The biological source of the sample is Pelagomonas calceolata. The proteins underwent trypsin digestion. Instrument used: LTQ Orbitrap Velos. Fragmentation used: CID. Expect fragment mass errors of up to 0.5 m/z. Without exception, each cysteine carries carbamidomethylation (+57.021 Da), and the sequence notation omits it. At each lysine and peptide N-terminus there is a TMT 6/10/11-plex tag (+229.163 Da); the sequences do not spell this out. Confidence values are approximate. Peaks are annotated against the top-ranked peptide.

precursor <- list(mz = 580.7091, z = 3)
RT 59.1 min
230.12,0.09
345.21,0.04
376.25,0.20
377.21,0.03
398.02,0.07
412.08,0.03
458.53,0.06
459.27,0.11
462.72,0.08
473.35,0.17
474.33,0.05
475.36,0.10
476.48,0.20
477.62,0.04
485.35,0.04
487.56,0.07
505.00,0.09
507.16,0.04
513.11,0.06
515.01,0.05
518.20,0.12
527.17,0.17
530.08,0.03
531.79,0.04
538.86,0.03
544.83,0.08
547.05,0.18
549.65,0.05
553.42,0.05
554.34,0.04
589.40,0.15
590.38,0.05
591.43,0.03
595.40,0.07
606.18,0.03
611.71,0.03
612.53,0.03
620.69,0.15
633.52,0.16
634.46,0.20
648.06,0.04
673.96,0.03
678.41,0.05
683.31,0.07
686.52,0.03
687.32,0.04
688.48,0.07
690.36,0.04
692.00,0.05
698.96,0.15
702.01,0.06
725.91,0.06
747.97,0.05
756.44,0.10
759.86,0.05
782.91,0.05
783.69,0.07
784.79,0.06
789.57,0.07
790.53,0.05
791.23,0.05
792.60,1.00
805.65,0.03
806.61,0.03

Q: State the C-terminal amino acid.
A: K, that is, lysine.

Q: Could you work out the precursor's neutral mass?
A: Multiplying (m/z − 1.00728) by 3 gives a neutral mass of 1739.105 Da.

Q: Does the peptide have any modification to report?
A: No modification to report.

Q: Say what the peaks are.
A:
y1	376.25
b6^2	476.48
b7^2	527.17
b9^2	633.52
y3	589.40
y2	475.36
y5	789.57
y4	688.48
y3+i	590.38
y1+i	377.21

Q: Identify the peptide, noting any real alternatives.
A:
1. LRIPIETVNVK 0.99